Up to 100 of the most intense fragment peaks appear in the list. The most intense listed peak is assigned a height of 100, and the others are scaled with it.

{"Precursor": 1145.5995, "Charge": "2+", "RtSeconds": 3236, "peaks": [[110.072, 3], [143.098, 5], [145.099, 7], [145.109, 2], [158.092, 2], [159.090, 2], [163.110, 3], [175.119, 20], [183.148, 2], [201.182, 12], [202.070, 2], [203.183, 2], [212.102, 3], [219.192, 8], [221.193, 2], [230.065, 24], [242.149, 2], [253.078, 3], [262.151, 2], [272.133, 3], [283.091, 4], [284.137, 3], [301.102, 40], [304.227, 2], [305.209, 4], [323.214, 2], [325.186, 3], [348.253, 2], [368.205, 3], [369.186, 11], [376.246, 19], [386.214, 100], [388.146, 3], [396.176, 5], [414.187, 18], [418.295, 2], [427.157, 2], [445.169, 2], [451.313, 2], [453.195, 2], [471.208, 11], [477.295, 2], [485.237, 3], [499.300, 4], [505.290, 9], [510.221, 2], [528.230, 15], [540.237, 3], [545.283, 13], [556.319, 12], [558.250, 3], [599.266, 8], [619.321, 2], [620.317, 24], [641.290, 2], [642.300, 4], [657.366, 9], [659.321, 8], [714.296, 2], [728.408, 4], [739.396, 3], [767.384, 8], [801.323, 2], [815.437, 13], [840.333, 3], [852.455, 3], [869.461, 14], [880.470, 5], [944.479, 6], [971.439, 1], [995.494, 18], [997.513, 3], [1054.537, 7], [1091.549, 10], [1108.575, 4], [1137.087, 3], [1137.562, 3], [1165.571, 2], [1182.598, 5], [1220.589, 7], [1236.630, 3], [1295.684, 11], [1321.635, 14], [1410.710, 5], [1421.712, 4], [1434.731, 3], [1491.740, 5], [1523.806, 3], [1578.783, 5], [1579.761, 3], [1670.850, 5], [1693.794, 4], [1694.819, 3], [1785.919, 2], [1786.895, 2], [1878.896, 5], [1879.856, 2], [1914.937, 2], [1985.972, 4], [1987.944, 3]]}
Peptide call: (+304.21)-AEDFLDIQGQPINPWSR, very high
Molecular formula: C96[13C]7H156N27[15N]O31
Calculated monoisotopic mass: 2289.1696 Da
Error: +6.5 ppm
Bonds covered: 14 of 16
Assignments: 620.317 is b(3)+; 175.119 is y(1)+; 376.246 is b(1)+; 995.494 is b(6)+; 869.461 is y(7)+; 545.283 is y(4)+; 1295.684 is y(11)+; 505.290 is b(2)+; 767.384 is b(4)+; 659.321 is y(5)+; 1054.537 is y(9)+; 1182.598 is y(10)+; 1670.850 is y(14)+; 1410.710 is y(12)+; 880.470 is b(5)+; 305.209 is tag ion; 642.300 is y(5)-NH3+; 1108.575 is b(7)+; 1421.712 is b(10)+; 1236.630 is b(8)+; 1523.806 is y(13)+; 325.186 is internal PIN; 997.513 is y(8)+; 1137.087 is parent-NH3++; 348.253 is a(1)+; 262.151 is y(2)+; 477.295 is a(2)+; 158.092 is y(1)-NH3+; 1165.571 is y(10)-NH3+; 1914.937 is y(16)+; 159.090 is Imm-W

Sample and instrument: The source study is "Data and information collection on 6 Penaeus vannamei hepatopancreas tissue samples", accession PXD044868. The origin of the sample is Penaeus vannamei. Conditions of this sample: material: hepatopancreas; treatment: white spot syndrome virus infection; time: 12 h post infection. Proteins were digested with trypsin. The measurements were made on Q Exactive HF.